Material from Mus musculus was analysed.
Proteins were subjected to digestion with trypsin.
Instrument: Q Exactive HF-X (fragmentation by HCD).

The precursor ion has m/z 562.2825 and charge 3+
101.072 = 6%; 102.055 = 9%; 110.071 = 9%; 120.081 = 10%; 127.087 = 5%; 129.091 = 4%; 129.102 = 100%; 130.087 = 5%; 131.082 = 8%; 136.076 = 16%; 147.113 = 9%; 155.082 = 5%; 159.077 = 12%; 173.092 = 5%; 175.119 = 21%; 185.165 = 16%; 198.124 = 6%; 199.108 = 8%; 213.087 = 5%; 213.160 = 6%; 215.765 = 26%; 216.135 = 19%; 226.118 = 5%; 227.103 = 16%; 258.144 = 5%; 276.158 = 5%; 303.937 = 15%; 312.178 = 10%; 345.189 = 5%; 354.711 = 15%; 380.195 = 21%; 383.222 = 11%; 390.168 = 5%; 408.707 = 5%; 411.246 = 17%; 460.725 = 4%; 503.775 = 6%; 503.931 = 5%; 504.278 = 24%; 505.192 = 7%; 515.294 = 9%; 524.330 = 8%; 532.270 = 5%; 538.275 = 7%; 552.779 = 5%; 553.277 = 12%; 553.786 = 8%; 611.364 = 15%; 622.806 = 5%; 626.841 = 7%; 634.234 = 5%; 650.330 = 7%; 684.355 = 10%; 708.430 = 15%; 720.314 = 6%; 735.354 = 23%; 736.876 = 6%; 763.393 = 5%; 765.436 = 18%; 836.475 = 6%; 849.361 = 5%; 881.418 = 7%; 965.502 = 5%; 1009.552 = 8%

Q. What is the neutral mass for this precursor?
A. That works out to 1683.826 Da: (m/z − 1.00728) × 3.

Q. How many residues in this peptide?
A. Residue count: 15.

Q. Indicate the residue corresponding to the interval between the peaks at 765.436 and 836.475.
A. Gap: 71.039 | Match: alanine (A) | Residue mass: 71.037

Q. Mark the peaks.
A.
Imm-E 102.055
Imm-H 110.071
Imm-Y 136.076
y1 175.119
b2-H2O 198.124
b2-NH3 199.108
b2 216.135
int. AGP 226.118
y2 312.178
y6^2 354.711
y7^2 383.222
int. PEY 390.168
y3 411.246
int. PEYD 505.192
y4 524.330
y5 611.364
int. PEYDE 634.234
b6 720.314
y13^2 735.354
y7 765.436
y8 836.475
b7 849.361

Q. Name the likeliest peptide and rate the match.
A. SKPEYDEAGPSIVHR
Assignment confidence: very strong, 99%

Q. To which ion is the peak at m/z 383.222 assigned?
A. m/z 383.222 is y7^2: the last 7 residues (GPSIVHR), charge 2+.